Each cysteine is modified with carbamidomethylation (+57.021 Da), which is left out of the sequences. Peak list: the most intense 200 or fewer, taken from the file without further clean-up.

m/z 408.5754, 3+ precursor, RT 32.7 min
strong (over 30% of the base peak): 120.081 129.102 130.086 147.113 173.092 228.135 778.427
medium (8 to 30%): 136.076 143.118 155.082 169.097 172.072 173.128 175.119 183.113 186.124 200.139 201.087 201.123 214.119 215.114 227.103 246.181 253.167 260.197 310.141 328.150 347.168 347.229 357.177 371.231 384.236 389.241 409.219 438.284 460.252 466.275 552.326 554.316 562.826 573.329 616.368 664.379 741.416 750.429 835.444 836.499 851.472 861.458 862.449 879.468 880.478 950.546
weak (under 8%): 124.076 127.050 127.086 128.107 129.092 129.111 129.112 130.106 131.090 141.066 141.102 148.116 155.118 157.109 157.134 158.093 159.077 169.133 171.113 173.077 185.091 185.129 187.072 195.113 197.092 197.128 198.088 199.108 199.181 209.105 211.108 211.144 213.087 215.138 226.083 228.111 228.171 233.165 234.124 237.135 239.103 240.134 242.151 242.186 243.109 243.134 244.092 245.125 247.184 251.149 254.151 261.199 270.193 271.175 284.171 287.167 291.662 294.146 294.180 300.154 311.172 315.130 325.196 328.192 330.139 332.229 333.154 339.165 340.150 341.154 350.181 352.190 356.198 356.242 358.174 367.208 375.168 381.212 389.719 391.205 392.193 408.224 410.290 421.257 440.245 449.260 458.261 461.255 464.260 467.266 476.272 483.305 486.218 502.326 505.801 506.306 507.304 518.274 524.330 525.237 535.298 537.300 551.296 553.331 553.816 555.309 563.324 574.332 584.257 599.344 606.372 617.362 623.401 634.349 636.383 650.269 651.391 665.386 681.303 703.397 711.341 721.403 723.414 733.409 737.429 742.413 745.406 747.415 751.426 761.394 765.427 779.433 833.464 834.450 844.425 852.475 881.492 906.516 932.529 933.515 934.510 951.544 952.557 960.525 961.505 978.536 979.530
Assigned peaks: 129.102 y1-H2O, 129.112 R immonium, 130.086 y1-NH3, 131.090 y1-NH3 M+1, 147.113 y1, 148.116 y1 M+1, 186.124 a2, 197.092 b2-NH3, 214.119 b2, 228.171 y2-H2O, 246.181 y2, 247.184 y2 M+1, 287.167 y5²⁺, 310.141 internal PET-H2O, 325.196 internal RPA, 328.150 internal PET, 347.229 y3, 384.236 internal NIR, 438.284 internal IRPA, 449.260 y8²⁺, 458.261 y4-H2O, 466.275 b4-NH3, 476.272 y4, 483.305 b4, 505.801 y9²⁺, 506.306 y9²⁺ M+1, 553.816 y10-H2O²⁺, 554.316 y10-NH3²⁺, 555.309 y5-H2O, 562.826 y10²⁺, 563.324 y10²⁺ M+1, 573.329 y5, 574.332 y5 M+1, 623.401 a6, 651.391 b6, 741.416 y7, 950.546 a9, 951.544 a9 M+1, 960.525 b9-H2O, 961.505 b9-NH3, 978.536 b9
Hits: {"VNIRPAPETVK": "99%"}
Mods: none
Formula: C54H94N16O16
Precursor error: +0.8 ppm
Bonds covered: 9 of 10
Observed mass: 1222.704 Da
Residues the ladder does not order: P5-A6

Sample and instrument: Protein digestion was performed with trypsin. Spectra were recorded on Q Exactive using HCD fragmentation.